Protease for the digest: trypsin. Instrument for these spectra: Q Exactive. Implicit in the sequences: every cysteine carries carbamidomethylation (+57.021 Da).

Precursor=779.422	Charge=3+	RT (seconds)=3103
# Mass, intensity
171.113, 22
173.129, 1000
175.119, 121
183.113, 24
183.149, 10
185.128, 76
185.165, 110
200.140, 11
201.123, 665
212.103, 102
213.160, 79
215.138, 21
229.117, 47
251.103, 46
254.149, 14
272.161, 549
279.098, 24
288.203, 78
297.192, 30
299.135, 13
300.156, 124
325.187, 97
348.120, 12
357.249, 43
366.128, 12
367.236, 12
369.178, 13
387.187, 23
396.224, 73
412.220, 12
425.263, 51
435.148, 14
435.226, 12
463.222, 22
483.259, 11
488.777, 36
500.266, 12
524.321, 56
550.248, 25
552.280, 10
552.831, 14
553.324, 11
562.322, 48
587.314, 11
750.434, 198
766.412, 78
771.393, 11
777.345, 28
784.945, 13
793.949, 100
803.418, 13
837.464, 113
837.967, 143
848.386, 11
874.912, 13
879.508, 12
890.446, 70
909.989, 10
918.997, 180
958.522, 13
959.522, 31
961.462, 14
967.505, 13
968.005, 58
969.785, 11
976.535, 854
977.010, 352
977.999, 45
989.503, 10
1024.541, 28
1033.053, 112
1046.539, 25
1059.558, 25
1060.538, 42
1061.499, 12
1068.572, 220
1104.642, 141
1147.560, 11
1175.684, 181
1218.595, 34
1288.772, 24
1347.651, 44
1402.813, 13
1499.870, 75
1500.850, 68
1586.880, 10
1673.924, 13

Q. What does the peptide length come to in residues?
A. A total of 21 residues.

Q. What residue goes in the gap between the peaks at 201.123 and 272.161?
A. Observed difference: 71.038. Matching residue: alanine (A). Residue mass: 71.037.

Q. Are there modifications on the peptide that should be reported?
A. No.

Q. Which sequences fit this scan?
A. TVAIDYSSPNIAKPIGFHHIR (firm, 99%)

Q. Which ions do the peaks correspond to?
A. 171.11 [int(VA)], 173.13 [a2], 175.12 [y1], 183.11 [b2-H2O], 185.13 [int(AI)], 200.14 [int(AK)], 201.12 [b2], 212.10 [int(PN)], 229.12 [int(ID)], 251.10 [int(YS)], 254.15 [b3-H2O], 272.16 [b3], 279.10 [int(DY)], 288.20 [y2], 297.19 [int(AKP)], 299.14 [int(SPN)], 300.16 [int(AID)], 325.19 [int(PNI)], 348.12 [int(DYS-H2O)], 366.13 [int(DYS)], 367.24 [b4-H2O], 396.22 [int(PNIA)], 412.22 [int(SPNI)], 425.26 [y3], 463.22 [int(AIDY)], 488.78 [y8++], 524.32 [int(PNIAK)], 552.83 [y9++], 562.32 [y4], 750.43 [y13++], 766.41 [y6], 784.95 [y14-H2O++], 793.95 [y14++], 837.46 [y15++], 837.97 [y15++ iso1], 909.99 [y16-H2O++], 919.00 [y16++], 959.52 [y8-NH3], 967.51 [y17-H2O++], 968.01 [y17-NH3++], 1024.54 [y18-NH3++], 1033.05 [y18++], 1059.56 [y19-H2O++], 1068.57 [y19++], 1104.64 [y9], 1175.68 [y10], 1288.77 [y11], 1402.81 [y12], 1499.87 [y13], 1586.88 [y14], 1673.92 [y15]

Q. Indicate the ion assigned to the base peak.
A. It is a2 at m/z 173.129: the first 2 residues (TV), charge 1+, minus CO.

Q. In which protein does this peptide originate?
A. Arginine--tRNA ligase (argS, Q1D785), residues 117 to 137.